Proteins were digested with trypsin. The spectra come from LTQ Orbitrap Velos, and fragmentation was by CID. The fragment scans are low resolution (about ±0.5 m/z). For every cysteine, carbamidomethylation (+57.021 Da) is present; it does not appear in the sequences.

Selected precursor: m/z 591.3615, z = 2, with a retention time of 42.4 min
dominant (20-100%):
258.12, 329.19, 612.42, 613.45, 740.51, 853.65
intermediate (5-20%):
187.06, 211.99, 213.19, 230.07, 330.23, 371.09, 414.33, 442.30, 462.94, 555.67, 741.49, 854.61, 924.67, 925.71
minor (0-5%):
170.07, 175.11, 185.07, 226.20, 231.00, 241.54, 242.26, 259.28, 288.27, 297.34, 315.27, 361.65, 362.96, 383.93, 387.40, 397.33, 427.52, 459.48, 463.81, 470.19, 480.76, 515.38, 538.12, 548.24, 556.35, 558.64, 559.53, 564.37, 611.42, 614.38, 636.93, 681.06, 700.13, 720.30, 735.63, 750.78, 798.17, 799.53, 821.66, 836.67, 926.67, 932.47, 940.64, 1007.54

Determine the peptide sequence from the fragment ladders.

Precursor m/z 591.3615 at 2+ works out to 1180.708 Da neutral mass.

y ladder as read from the C-terminus, with water plus a proton (19.018) as the base:
y1 175.11: +156.09 = R
y2 288.27: +113.16 = L/I
y4 515.38: +227.11 = a gap that may be A + R, or K/Q + V, or L/I + N (this step gives no order)
y5 612.42: +97.04 = P
y6 740.51: +128.09 = K/Q
y7 853.65: +113.14 = L/I
y8 924.67: +71.02 = A
Gap from the last y ion to MH+: 257.05 = a gap that may be A + W, or C(+57.02) + P, or E + K/Q, or R + T (this step gives no order)

Reading the b ions from the N-terminus, with a proton (1.007) as the start:
b2 258.12: +257.11 = a gap that may be A + W, or C(+57.02) + P, or E + K/Q, or R + T (this step gives no order)
b3 329.19: +71.07 = A
b4 442.30: +113.11 = L/I
b ion 1007.54: +565.24 = a gap of unknown composition
Subtracting water and the last b ion from MH+: 156.17 = R

From these steps alone: (257.11 Da)AL(K/Q)P(227.11 Da)LR. Leu and Ile weigh the same, so both are written L.

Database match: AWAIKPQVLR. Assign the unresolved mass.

The gap of 257.11 is AW, calculated 257.116.
The gap of 227.11 is QV, calculated 227.127.
The peptide's calculated mass is 1180.708 Da.

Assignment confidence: high
Ion assignments: {"175.11": "y_1", "288.27": "y_2", "515.38": "y_4", "612.42": "y_5", "740.51": "y_6", "371.09": "y_6^2+", "853.65": "y_7", "924.67": "y_8", "462.94": "y_8^2+", "258.12": "b_2", "329.19": "b_3", "442.30": "b_4", "1007.54": "b_9", "230.07": "a_2", "414.33": "a_4", "613.45": "y_5 M+1", "741.49": "y_6 M+1", "854.61": "y_7 M+1", "925.71": "y_8 M+1"}